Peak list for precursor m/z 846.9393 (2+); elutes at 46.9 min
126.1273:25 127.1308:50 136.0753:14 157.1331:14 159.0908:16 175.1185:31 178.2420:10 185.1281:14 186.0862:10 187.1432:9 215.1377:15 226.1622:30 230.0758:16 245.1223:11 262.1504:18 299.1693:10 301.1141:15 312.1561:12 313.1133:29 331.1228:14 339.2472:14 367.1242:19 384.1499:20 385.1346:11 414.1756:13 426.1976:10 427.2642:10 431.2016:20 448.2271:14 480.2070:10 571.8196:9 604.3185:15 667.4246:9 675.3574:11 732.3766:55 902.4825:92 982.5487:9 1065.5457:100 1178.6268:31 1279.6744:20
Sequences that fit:
1) IANDTLYGLGAGVWSR (confident)
Mods: none | Chemical formula: C76H117N21O23 | Theoretical neutral mass: 1691.8631 Da | Error: +0.5 ppm | Share of listed intensity explained: 70% | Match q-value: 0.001 | From protein: Aldehyde dehydrogenase family protein (KCV87_15035, A0AA45R6Y7) | Protein's organism: Actinosynnema pretiosum | Precursor neutral mass: 1691.864 Da
Peak annotations: 136.0753 = imm(Y) | 157.1331 = a2 | 159.0908 = imm(W) | 175.1185 = y1 | 185.1281 = b2 | 186.0862 = internal AN | 187.1432 = internal TL-CO | 215.1377 = internal TL | 230.0758 = internal ND | 245.1223 = y2-NH3 | 262.1504 = y2 | 299.1693 = b3 | 301.1141 = internal AND | 313.1133 = internal NDT-H2O | 331.1228 = internal NDT | 431.2016 = y3-NH3 | 448.2271 = y3 | 604.3185 = y5 | 675.3574 = y6 | 732.3766 = y7 | 902.4825 = y9 | 1065.5457 = y10 | 1178.6268 = y11 | 1279.6744 = y12

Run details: Species: Actinosynnema pretiosum. The study asks which proteins of the ansamitocin P-3 (AP-3) producer Actinosynnema pretiosum bind its own product. Cell lysates were photo-crosslinked with an AP-3-derived diazirine-alkyne probe (QG-YNE) or a control probe lacking AP-3 (dead-YNE), enriched on streptavidin, and compared by TMT 2-plex in three assays with different UV exposure times. Conditions of this sample: strain: ATCC 31280; material: mycelium cell lysate; genotype: wild type; extract: photoaffinity probe pull-down, streptavidin enrichment; tmt mix: dead-YNE control probe (126) and QG-YNE AP-3 probe (127). Cleavage enzyme: trypsin. MS instrument: Orbitrap Fusion Lumos | fragmentation: HCD.